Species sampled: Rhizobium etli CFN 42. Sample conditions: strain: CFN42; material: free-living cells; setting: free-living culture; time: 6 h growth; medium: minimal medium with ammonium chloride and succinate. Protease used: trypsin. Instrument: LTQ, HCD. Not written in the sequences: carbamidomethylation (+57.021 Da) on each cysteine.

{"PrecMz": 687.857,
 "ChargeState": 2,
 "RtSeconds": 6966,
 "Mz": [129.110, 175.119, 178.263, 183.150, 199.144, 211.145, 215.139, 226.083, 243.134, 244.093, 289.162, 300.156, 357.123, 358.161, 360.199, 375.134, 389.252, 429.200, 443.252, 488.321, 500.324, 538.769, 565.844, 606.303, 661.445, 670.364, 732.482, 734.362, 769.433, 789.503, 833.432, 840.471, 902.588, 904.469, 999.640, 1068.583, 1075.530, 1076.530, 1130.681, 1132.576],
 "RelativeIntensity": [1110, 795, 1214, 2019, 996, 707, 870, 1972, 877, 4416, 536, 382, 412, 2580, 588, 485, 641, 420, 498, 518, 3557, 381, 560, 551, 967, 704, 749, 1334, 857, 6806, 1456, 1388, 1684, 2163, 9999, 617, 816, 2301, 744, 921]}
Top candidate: LEDIAVQM[Oxidation]VAGGR - almost certain, 99%
Chemical formula: C57H99N17O20S; Theoretical neutral mass: 1373.6973 Da; Backbone bonds with an ion: 9 of 12; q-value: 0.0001; Species: Rhizobium etli; Observed mass: 1373.699 Da
Peak annotations: y1 (175.119), a2 (215.139), b2 (243.134), y3 (289.162), int(DIA) (300.156), b3 (358.161), y4 (360.199), int(EDIA) (429.200), y6 (606.303), y7-CH4SO (670.364), y7 (734.362), y8-CH4SO (769.433), y8 (833.432), y9-CH4SO (840.471), y9 (904.469), y11-CH4SO (1068.583), y11 (1132.576)